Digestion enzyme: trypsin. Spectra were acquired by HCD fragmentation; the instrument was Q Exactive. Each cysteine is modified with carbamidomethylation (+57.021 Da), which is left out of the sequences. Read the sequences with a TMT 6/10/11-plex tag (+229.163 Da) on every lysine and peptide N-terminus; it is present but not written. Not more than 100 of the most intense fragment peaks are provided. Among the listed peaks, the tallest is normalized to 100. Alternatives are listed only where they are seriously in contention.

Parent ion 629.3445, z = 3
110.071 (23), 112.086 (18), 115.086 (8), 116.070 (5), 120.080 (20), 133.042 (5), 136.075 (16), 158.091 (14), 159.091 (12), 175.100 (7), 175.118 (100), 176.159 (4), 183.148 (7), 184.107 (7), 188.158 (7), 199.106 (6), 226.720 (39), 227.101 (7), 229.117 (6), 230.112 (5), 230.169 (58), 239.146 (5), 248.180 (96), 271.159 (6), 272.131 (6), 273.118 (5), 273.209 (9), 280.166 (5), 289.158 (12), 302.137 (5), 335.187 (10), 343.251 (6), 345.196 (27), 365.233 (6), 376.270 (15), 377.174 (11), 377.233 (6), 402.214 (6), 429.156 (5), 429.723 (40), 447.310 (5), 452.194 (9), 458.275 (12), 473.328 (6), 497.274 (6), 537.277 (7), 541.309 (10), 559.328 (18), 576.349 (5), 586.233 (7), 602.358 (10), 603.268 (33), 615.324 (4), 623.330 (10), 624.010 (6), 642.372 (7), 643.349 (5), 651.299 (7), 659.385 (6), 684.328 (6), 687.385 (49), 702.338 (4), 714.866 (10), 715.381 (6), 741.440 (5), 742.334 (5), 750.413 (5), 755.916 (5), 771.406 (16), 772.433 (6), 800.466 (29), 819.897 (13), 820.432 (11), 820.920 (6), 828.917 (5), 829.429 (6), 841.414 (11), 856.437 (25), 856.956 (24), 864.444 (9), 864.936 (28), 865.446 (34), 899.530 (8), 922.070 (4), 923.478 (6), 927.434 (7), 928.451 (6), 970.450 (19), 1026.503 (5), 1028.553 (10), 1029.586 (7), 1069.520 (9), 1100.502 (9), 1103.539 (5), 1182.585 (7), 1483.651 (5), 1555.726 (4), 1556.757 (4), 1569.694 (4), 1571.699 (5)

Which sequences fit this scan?
DITQLVEVRPESDR
Est. probability: 0.99
Could also be: none close

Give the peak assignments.
175.118 y1
230.169 cleaved tag
687.385 b4
429.723 y7 2+
603.268 y5
800.466 b5
345.196 b1
856.437 b13 2+
970.450 y8-NH3
112.086 imm. R-NH3
559.328 b3
771.406 y13 2+
158.091 y1-NH3
458.275 b2
841.414 y7-NH3
377.174 y3
1028.553 b7
714.866 y12 2+
623.330 parent-H2O 3+
541.309 b3-H2O
1069.520 y9-NH3
899.530 b6
586.233 y5-NH3
1182.585 y10-NH3
642.372 b9 2+
272.131 y2-H2O
659.385 a4
273.118 y2-NH3
429.156 int. PESD
302.137 y5 2+
742.334 y6-NH3

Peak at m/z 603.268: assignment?
m/z 603.268 is labelled y5, which refers to the last 5 residues (PESDR), charge 1+.